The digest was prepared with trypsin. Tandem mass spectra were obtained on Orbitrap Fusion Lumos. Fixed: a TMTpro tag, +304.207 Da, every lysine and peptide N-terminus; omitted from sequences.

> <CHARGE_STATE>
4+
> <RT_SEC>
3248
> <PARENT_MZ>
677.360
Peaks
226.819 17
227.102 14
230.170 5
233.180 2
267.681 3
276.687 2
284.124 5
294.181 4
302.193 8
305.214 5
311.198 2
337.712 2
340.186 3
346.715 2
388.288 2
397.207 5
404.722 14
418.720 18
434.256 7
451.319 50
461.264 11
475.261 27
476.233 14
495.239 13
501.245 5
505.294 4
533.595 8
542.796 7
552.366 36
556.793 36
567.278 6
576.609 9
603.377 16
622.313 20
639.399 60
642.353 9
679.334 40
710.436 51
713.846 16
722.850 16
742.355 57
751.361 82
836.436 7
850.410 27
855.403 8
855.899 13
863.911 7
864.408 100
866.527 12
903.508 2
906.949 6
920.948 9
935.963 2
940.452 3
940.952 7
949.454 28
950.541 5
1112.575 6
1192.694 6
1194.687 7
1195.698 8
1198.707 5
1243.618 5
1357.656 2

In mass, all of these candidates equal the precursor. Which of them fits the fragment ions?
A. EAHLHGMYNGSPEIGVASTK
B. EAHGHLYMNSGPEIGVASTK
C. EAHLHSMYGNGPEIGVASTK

B

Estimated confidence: 0.99
Ions assigned: 451.32 y(1) | 552.37 y(2) | 276.69 y(2)++ | 639.40 y(3) | 710.44 y(4) | 866.53 y(6) | 434.26 b(1) | 505.29 b(2) | 642.35 b(3) | 836.44 b(5) | 418.72 b(5)++ | 475.26 b(6)++ | 1112.58 b(7) | 556.79 b(7)++ | 1243.62 b(8) | 622.31 b(8)++ | 1357.66 b(9) | 679.33 b(9)++ | 722.85 b(10)++ | 751.36 b(11)++ | 501.25 b(11)+++ | 533.60 b(12)+++ | 864.41 b(13)++ | 576.61 b(13)+++ | 920.95 b(14)++ | 949.45 b(15)++ | 267.68 y(2)-H2O++ | 311.20 y(3)-H2O++ | 346.72 y(4)-H2O++ | 713.85 b(10)-H2O++ | 742.36 b(11)-H2O++ | 855.40 b(13)-H2O++ | 855.90 b(13)-NH3++ | 940.45 b(15)-H2O++ | 940.95 b(15)-NH3++ | 227.10 int(PE) | 284.12 int(GPE) | 340.19 int(PEI) | 397.21 int(GPEI) | 305.21 cleaved tag